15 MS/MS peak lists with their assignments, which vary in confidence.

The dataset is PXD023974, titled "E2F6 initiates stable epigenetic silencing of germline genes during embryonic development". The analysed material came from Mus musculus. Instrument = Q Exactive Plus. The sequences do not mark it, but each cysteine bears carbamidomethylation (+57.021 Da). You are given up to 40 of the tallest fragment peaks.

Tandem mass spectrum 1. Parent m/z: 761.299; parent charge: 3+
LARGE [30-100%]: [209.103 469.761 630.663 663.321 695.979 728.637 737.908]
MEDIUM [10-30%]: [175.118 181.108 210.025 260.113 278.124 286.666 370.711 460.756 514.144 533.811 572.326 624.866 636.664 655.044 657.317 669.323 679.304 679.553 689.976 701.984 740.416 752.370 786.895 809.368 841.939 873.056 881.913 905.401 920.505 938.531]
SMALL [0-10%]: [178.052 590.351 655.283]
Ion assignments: y1 +R 175.118, y5 572.326, y5^2+ 286.666, y7 +PA 740.416, y7^2+ 370.711, y9^2+ +PT 469.761, y10^2+ +K 533.811, y11^2+ +L 590.351, y14^2+ +PES[Phospho] 786.895, b2 +HA 209.103, y9-H2O 920.505, y9-H2O^2+ 460.756, y12-H3PO4^2+ 624.866, y14-H3PO4^2+ 737.908, b3-H3PO4 278.124, a2 181.108, prec-H3PO4^3+ 728.637
Proposed peptide: HAS[Phospho]S[Phospho]S[Phospho]PES[Phospho]LKPTPAPGSRR
Chance of being right: 99%
Not ruled out: none in contention
Matched intensity: 41%

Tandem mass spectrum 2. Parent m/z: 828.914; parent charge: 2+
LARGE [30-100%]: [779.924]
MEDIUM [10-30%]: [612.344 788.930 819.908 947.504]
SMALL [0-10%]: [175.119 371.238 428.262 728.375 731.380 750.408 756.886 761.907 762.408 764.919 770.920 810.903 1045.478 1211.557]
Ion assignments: none
Proposed peptide: unassigned

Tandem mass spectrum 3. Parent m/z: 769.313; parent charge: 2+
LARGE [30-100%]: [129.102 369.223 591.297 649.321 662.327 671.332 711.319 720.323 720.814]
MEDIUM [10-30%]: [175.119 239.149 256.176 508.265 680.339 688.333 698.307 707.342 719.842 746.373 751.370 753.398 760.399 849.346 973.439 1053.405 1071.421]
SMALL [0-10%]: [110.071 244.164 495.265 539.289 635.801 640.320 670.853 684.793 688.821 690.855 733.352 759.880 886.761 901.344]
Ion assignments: y1 +R 175.119, y3 +PP 369.223, y7 849.346, b2 +VR 256.176, b4 +HD 508.265, b7 +T[Phospho]PD 901.344, y5-H3PO4 539.289, y7-H3PO4 751.370, b2-NH3 239.149, b5-H3PO4 591.297, b9-H3PO4 1071.421, prec-H3PO4^2+ 720.323, imm(H) 110.071, prec-H3PO4^2+ M+1 720.814
Proposed peptide: VRHDT[Phospho]PDTS[Phospho]PPR
Chance of being right: 95%
Not ruled out: none in contention
Matched intensity: 42%

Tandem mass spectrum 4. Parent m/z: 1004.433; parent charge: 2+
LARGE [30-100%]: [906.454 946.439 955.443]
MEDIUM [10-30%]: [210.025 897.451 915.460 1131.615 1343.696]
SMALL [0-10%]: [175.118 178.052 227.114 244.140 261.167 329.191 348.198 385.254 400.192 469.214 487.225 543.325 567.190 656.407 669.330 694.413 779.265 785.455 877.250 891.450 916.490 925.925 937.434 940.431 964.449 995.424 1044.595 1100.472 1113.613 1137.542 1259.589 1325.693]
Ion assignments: y1 +R 175.118, y3 +PL 385.254, y5 +GT 543.325, y6 +L 656.407, y7 +E 785.455, y8 +M 916.490, y9 +K 1044.595, y10 +S 1131.615, y12 +PD 1343.696, b2 +SR 244.140, b7 877.250, y10-H2O 1113.613, y12-H2O 1325.693, b2-NH3 227.114, b4-H3PO4 400.192, b5-H3PO4 567.190, b7-H3PO4 779.265, prec-H3PO4^2+ 955.443, prec-H2O^2+ 995.424
Proposed peptide: SRS[Phospho]SS[Phospho]PDSKMELGTPLR
Chance of being right: 50%
Not ruled out: SRSS[Phospho]S[Phospho]PDSKMELGTPLR (45%)
Too few site-determining ions to place the modification firmly.

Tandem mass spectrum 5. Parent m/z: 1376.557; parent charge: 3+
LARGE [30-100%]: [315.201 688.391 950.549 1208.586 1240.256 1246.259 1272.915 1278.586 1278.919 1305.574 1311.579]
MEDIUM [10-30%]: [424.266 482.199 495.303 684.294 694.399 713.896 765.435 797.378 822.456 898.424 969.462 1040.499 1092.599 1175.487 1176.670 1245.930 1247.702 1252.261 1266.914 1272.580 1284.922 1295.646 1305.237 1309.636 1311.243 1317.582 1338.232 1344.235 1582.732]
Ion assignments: none
Proposed peptide: none found

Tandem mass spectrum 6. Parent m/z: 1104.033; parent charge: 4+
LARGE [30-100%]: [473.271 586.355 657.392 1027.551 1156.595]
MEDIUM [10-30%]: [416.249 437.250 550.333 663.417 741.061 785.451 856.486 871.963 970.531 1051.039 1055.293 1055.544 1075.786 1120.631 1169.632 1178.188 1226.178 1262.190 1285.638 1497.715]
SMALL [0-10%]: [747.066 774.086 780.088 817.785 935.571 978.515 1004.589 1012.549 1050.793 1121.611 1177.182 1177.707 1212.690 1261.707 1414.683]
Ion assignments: y4 416.249, y5 +G 473.271, y6 +L 586.355, y7 +A 657.392, y8 +Q 785.451, y9 +A 856.486, y10 +N 970.531, y11 +G 1027.551, y12 +E 1156.595, y13 +E 1285.638, y14 +E 1414.683, b4 437.250, b5 +L 550.333, b6 +L 663.417, b9 +SGK 935.571, b16^2+ 871.963, b19^2+ +PLA 1012.549, b21^3+ +NT 747.066, b22^2+ +V 1169.632, b22^3+ 780.088, b23^2+ +L 1226.178, b23^3+ 817.785, y15-H3PO4 1497.715, b10-H3PO4 1004.589, b22-H3PO4^2+ 1120.631, b23-H3PO4^2+ 1177.182, b24-H3PO4^2+ 1212.690
Proposed peptide: TVVHLLSGKS[Phospho]PKKSAEPLANTVLAS[Phospho]ET[Phospho]EEEGNAQALGPTAK
Chance of being right: 75%
Not ruled out: TVVHLLSGKSPKKS[Phospho]AEPLANTVLAS[Phospho]ET[Phospho]EEEGNAQALGPTAK (15%); TVVHLLS[Phospho]GKSPKKSAEPLANTVLAS[Phospho]ET[Phospho]EEEGNAQALGPTAK (5%)
Too few site-determining ions to place the modification firmly.

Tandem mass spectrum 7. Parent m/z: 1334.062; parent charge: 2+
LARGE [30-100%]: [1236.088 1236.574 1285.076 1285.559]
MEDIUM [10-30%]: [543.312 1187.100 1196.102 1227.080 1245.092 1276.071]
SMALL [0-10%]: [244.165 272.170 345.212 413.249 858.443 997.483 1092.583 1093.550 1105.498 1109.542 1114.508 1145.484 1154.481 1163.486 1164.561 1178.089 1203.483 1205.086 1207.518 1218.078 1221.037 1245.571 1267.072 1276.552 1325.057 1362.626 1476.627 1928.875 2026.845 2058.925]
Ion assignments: none
Proposed peptide: unassigned

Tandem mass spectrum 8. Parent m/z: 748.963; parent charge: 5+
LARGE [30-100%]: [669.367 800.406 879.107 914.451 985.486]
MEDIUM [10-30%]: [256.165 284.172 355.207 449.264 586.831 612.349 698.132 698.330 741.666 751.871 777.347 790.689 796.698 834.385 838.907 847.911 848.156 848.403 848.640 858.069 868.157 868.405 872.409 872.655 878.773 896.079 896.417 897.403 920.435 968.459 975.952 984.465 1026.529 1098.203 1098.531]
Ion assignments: none
Proposed peptide: no confident match

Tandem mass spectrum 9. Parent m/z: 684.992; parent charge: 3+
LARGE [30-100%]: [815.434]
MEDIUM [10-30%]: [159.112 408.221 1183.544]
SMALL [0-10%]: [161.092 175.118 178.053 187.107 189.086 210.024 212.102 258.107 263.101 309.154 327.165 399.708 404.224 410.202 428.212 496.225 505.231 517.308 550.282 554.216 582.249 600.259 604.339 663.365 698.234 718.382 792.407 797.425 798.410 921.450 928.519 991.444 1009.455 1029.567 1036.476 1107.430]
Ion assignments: y1 +R 175.118, y3 +TQ 404.224, y4 +I 517.308, y5 +S 604.339, y6 +N 718.382, y7 +P 815.434, y7^2+ 408.221, y8 +L 928.519, y9 +T 1029.567, b2 +ST 189.086, b7 698.234, y7-H2O 797.425, y7-NH3 798.410, y7-NH3^2+ 399.708, b3-H2O 258.107, b7-H3PO4 600.259, b11-H2O 1107.430, a2 161.092, internal PN 212.102, internal PTQ-H2O 309.154, internal PTQ 327.165, internal PTQT 428.212
Proposed peptide: STSSS[Phospho]PAPTQTLPNSITQR
Chance of being right: 65%
Not ruled out: STS[Phospho]SSPAPTQTLPNSITQR (15%); STSS[Phospho]SPAPTQTLPNSITQR (15%)
Too few site-determining ions to place the modification firmly.

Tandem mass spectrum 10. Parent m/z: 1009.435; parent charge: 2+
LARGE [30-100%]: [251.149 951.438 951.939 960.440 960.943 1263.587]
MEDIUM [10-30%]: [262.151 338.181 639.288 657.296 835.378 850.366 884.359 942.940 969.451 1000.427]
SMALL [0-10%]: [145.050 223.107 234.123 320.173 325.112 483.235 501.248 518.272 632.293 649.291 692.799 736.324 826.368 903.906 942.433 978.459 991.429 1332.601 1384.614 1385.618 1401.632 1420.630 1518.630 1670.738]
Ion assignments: y2 +SR 262.151, y7 649.291, y8 +S 736.324, y9 +N 850.366, y10 +K 978.459, y13 +PST 1263.587, y13^2+ 632.293, y17^2+ 884.359, b2 +LH 251.149, b3 +S 338.181, b4 +Y 501.248, y14-H3PO4 1332.601, y17-H3PO4^2+ 835.378, y18-H3PO4^2+ 903.906, b3-H2O 320.173, b4-H2O 483.235, b6-H3PO4 657.296, b9-H3PO4 942.433, prec-H3PO4^2+ 960.440, prec-H2O^2+ 1000.427, prec-H3PO4^2+ M+1 960.943
Proposed peptide: LHSYSS[Phospho]PSTKNSSGGGESR
Chance of being right: 95%
Not ruled out: none in contention
Matched intensity: 57%

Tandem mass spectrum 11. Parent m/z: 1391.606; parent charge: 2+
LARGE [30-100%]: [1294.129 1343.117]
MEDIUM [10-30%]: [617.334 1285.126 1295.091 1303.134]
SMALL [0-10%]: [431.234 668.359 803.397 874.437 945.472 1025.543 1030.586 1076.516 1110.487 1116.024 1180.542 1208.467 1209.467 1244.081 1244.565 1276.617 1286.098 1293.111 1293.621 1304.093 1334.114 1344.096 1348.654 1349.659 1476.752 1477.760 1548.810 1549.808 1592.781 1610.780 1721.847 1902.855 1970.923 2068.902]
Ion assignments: none
Proposed peptide: not identified

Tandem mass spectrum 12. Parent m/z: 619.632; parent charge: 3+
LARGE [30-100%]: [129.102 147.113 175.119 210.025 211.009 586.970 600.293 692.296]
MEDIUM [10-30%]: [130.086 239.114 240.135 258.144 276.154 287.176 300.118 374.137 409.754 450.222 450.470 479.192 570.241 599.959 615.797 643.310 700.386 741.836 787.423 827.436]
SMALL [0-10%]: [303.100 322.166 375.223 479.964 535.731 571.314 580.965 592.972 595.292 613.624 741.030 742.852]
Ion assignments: y1 +K 147.113, y2 +E 276.154, y3 +V 375.223, y6 +PEV 700.386, y7 +S 787.423, b8^2+ 479.192, b9^2+ +L 535.731, b12^2+ +SPE 692.296, b13^2+ +V 741.836, y1-H2O 129.102, y1-NH3 130.086, y2-H2O 258.144, b6-H2O^2+ 322.166, b10-H2O^2+ 570.241, prec-H3PO4^3+ 586.970, prec-H2O^3+ 613.624
Proposed peptide: SSRRSSS[Phospho]ELSPEVVEK
Chance of being right: 30%
Not ruled out: SSRRSS[Phospho]SELSPEVVEK (20%); SSRRS[Phospho]SSELSPEVVEK (15%); SS[Phospho]RRSSSELSPEVVEK (15%)
Too few site-determining ions to place the modification firmly.

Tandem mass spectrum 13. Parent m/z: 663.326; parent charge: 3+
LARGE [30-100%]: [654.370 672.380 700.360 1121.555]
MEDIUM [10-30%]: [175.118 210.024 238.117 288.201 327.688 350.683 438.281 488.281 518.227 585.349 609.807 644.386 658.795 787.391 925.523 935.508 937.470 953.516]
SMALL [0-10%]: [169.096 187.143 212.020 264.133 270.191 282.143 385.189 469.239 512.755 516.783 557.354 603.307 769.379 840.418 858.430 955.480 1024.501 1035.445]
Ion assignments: y1 +R 175.118, y2 +L 288.201, y4 +AE 488.281, y5 +D 603.307, y6 +P 700.360, y6^2+ 350.683, y9 +PAS[Phospho] 1035.445, y9^2+ 518.227, y12^2+ +PPS 658.795, b2 +RL 270.191, b4 +PA 438.281, b5 +F 585.349, b6 +S 672.380, b9 +PPS 953.516, y7-H3PO4 769.379, y8-H3PO4 840.418, y9-H3PO4 937.470, y9-H3PO4^2+ 469.239, y10-H3PO4 1024.501, y10-H3PO4^2+ 512.755, y11-H3PO4 1121.555, y12-H3PO4^2+ 609.807, b6-H2O 654.370, b6-H2O^2+ 327.688, b9-H2O 935.508, b10-H2O^2+ 516.783, b17-H3PO4^2+ 858.430, a5 557.354, a6 644.386, a9 925.523, internal PA 169.096, internal SPP-H2O 264.133, internal SPP 282.143
Proposed peptide: RLPAFSPPSPAS[Phospho]PDAELR
Chance of being right: 95%
Not ruled out: none in contention
Matched intensity: 88%

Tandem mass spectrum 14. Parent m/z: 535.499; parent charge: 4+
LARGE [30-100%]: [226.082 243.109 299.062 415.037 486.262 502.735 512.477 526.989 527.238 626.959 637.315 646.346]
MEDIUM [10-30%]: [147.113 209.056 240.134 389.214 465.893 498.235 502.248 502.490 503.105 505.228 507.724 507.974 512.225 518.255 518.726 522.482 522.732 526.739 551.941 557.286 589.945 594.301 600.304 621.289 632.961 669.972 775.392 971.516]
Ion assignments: y1 +K 147.113, y3 +NQ 389.214, y4 +E 518.255, y5 +K 646.346, y6 +E 775.392, y8 +PV 971.516, y8^2+ 486.262, y11^3+ +TRS[Phospho] 465.893, y14^3+ +DEK 589.945, y15^3+ +E 632.961, b2 +NQ 243.109, b2-NH3 226.082
Proposed peptide: NQEDEKTRS[Phospho]PVEKENQK
Chance of being right: 85%
Not ruled out: NQEDEKT[Phospho]RSPVEKENQK (10%)
Too few site-determining ions to place the modification firmly.
Matched intensity: 31%

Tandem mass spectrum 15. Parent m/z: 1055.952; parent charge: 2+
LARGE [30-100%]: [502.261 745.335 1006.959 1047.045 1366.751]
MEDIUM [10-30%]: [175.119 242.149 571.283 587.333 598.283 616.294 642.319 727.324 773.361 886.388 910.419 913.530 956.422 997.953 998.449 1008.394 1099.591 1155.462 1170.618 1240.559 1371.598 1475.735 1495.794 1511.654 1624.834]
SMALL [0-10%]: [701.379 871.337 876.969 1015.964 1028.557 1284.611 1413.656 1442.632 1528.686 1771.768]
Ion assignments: y1 +R 175.119, y4 +PTE 502.261, y7 +MAS[Phospho] 871.337, y8 +H 1008.394, y9 +F 1155.462, b2 +LQ 242.149, b8 956.422, b10 +FH 1240.559, b11 +M 1371.598, b12 +A 1442.632, y5-H3PO4 571.283, y6-H3PO4 642.319, y7-H3PO4 773.361, y8-H3PO4 910.419, y11-H3PO4 1284.611, y12-H3PO4 1413.656, y13-H3PO4 1528.686, y15-H3PO4 1771.768, y15-H3PO4^2+ 886.388, prec-H3PO4^2+ 1006.959
Proposed peptide: LQNEDENIFHMAS[Phospho]PTER
Chance of being right: 99%
Not ruled out: none in contention
Matched intensity: 48%